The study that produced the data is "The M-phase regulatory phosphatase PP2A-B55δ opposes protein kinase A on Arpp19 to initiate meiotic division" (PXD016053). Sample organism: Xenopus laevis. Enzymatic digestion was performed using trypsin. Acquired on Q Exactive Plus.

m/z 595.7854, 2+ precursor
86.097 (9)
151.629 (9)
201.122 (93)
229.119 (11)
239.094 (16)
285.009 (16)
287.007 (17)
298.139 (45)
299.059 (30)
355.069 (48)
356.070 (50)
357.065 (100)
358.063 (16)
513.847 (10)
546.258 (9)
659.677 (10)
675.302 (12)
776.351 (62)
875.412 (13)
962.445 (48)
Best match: DLSVTEQQDR
Confidence: 99%
Modified residues: none | Precursor mass error: -1.0 ppm | Share of listed intensity explained: 49% | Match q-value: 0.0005 | Order not fixed by the main ion series: D1-L2, Q7-R10
Ions assigned: 86.097 is imm. L/I | 201.122 is a2 | 229.119 is b2 | 298.139 is b3-H2O | 546.258 is y4 | 675.302 is y5 | 776.351 is y6 | 875.412 is y7 | 962.445 is y8